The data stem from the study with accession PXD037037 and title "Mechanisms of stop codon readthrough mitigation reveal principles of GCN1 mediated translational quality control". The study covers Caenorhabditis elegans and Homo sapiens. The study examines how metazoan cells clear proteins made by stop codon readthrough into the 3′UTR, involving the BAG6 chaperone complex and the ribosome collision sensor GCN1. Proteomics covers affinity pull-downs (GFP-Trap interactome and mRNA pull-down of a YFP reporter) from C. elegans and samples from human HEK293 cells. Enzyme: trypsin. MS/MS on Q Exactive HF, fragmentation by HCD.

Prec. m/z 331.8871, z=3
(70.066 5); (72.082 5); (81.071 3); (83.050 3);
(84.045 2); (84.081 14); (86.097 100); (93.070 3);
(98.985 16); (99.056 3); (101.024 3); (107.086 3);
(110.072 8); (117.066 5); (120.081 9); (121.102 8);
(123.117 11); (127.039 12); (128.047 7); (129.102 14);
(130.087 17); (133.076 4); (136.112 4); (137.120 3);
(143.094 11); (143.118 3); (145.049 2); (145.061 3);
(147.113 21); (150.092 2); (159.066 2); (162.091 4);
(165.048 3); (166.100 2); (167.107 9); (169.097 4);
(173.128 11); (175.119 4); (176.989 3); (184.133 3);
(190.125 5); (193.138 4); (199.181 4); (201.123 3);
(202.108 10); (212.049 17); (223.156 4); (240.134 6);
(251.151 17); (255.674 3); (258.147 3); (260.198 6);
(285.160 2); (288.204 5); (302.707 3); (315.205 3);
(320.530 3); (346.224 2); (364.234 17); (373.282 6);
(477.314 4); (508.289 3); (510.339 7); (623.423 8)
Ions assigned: 147.113 [y1 +K], 260.198 [y2 +I], 373.282 [y3 +L], 510.339 [y4 +H], 255.674 [y4²⁺], 623.423 [y5 +L], 258.147 [b3 +LGS], 129.102 [y1-H2O], 130.087 [y1-NH3], 240.134 [b3-H2O], 143.118 [a2], 364.234 [int(ILH)], 84.081 [imm K-NH3], 86.097 [imm L/I], 110.072 [imm H]
Suggested sequence: LGSILHLIK
Chance of being right: 99%
Modified residues: none
Molecular formula: C47H84N12O11
Calculated monoisotopic mass: 992.6383 Da
Precursor mass error: +1.2 ppm
Cleavages seen: 6 of 8
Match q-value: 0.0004
Protein: UDP-Glucose Glycoprotein glucosylTransferase (uggt-1, Q9GPA0)
Position in protein: 961-969
Taxon: Caenorhabditis elegans
Residues whose order the peaks leave open: L1-S3